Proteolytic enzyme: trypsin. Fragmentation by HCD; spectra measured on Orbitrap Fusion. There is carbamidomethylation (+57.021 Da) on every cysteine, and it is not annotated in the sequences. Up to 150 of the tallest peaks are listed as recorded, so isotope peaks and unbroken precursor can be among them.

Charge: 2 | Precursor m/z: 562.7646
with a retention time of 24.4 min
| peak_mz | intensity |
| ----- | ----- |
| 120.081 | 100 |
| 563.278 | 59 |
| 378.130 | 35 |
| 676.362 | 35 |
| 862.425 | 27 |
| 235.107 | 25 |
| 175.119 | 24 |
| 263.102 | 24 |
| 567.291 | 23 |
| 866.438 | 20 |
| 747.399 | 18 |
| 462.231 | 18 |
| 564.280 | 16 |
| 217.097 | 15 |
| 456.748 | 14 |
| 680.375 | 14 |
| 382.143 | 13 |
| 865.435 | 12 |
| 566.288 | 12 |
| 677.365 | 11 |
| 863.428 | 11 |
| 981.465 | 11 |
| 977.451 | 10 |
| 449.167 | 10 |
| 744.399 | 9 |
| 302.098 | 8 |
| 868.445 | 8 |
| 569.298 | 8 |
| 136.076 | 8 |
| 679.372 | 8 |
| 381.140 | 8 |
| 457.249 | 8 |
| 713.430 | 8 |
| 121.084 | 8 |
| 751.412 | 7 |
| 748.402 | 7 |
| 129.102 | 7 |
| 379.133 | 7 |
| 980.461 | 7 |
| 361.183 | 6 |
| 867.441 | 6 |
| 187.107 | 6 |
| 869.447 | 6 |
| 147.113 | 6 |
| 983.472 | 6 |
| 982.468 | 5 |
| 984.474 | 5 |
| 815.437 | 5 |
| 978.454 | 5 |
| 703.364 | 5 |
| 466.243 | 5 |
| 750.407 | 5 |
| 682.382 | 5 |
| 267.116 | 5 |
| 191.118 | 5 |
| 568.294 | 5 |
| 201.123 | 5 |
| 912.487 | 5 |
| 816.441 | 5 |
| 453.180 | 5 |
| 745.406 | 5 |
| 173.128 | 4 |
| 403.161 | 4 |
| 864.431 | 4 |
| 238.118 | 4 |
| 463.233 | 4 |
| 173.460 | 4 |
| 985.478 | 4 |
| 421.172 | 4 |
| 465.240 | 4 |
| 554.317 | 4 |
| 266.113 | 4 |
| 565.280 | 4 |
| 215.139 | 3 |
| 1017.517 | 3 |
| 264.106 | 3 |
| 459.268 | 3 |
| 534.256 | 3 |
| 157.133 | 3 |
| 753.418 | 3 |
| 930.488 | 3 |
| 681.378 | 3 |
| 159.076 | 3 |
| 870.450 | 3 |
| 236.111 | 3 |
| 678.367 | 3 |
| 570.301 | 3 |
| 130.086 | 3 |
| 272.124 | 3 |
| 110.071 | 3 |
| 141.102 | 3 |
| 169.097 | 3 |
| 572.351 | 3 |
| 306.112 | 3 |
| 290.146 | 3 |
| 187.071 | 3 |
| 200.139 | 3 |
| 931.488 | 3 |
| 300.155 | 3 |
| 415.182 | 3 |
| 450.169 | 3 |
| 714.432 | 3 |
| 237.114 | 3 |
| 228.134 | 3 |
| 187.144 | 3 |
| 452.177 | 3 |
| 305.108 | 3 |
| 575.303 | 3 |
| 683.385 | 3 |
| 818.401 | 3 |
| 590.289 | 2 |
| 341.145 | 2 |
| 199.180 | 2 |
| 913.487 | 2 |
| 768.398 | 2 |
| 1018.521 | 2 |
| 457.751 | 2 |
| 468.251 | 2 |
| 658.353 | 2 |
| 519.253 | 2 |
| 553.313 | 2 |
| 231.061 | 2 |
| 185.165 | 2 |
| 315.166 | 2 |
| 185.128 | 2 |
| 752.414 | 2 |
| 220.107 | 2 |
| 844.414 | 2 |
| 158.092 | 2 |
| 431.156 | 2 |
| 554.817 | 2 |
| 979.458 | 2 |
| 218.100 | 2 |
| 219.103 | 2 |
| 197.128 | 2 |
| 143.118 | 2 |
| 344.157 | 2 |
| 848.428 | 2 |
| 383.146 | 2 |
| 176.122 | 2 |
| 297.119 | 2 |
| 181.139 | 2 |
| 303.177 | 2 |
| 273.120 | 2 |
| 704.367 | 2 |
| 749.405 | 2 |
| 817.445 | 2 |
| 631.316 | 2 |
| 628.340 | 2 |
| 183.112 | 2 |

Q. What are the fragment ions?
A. 175.12 = y(1); 290.15 = y(2); 361.18 = y(3); 462.23 = y(4); 676.36 = y(6); 747.40 = y(7); 862.43 = y(8); 977.45 = y(9); 263.10 = b(2); 378.13 = b(3); 449.17 = b(4); 158.09 = y(1)-NH3; 273.12 = y(2)-NH3; 344.16 = y(3)-NH3; 658.35 = y(6)-H2O; 844.41 = y(8)-H2O; 431.16 = b(4)-H2O; 235.11 = a(2); 421.17 = a(4); 157.13 = int. AL-CO; 159.08 = int. DA-CO; 185.13 = int. AL; 187.07 = int. DA; 187.14 = int. LT-CO; 197.13 = int. LT-H2O; 215.14 = int. LT; 231.06 = int. DD; 300.16 = int. DAL; 302.10 = int. DDA; 415.18 = int. DDAL; 120.08 = imm. F; 121.08 = imm. F isotope; 176.12 = y(1) isotope; 236.11 = a(2) isotope; 264.11 = b(2) isotope; 379.13 = b(3) isotope; 450.17 = b(4) isotope; 463.23 = y(4) isotope; 677.37 = y(6) isotope; 678.37 = y(6) 2nd isotope; 748.40 = y(7) isotope; 749.41 = y(7) 2nd isotope; 863.43 = y(8) isotope; 864.43 = y(8) 2nd isotope; 978.45 = y(9) isotope; 979.46 = y(9) 2nd isotope

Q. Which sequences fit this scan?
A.
* FDDALTTADR [0.99]

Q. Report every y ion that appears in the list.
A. y1, y2, y3, y4, y6, y7, y8 and y9.

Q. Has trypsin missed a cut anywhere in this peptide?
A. None present.

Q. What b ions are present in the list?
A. b2, b3 and b4.

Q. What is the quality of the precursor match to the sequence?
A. The calculated m/z comes out at 562.7646, for an error of +0.1 ppm.